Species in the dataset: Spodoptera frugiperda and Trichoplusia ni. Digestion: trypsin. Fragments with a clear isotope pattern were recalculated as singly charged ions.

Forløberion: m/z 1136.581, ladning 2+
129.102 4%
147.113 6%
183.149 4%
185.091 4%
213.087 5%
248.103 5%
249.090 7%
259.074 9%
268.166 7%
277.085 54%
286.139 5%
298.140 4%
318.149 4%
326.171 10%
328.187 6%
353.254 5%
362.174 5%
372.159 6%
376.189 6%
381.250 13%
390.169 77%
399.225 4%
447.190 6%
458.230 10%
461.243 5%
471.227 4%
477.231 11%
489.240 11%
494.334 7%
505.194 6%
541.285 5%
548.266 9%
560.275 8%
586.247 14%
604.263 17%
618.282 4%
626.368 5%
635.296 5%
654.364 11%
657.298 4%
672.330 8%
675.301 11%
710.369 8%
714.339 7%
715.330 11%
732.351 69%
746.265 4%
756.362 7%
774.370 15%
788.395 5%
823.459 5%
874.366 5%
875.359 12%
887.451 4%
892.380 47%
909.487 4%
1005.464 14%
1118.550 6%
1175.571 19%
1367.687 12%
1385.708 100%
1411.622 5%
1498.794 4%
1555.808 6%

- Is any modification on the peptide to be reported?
  Yes, it bears oxidation on M1 and carbamidomethylation on C14.

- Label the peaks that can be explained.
  147.113 is y1, 477.231 is y4, 548.266 is y5, 635.296 is y6, 732.351 is y7, 892.380 is y8, 1005.464 is y9, 1118.550 is y10, 1175.571 is y11, 1385.708 is y13, 1498.794 is y14, 1555.808 is y15, 277.085 is b2, 390.169 is b3, 489.240 is b4, 604.263 is b5, 774.370 is b7, 887.451 is b8, 129.102 is y1-H2O, 714.339 is y7-H2O, 715.330 is y7-NH3, 874.366 is y8-H2O, 875.359 is y8-NH3, 1367.687 is y13-H2O, 213.087 is b2-CH4SO, 259.074 is b2-H2O, 326.171 is b3-CH4SO, 372.159 is b3-H2O, 471.227 is b4-H2O, 586.247 is b5-H2O, 710.369 is b7-CH4SO, 756.362 is b7-H2O, 823.459 is b8-CH4SO, 249.090 is a2, 362.174 is a3, 461.243 is a4, 185.091 is internal PS, 268.166 is internal GIP, 286.139 is internal DLG, 328.187 is internal LVD, 381.250 is internal LGIP, 399.225 is internal DLGI, 494.334 is internal PLGLI, 654.364 is internal PLGLIC(cam)

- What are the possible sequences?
  M(ox)ELVDLGIPLGLIC(cam)PSATNDK (very high, 99%)

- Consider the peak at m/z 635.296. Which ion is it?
  m/z: 635.296 | Ion: y6 | Description: the last 6 residues (SATNDK), charge 1+

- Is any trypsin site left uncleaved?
  No missed sites.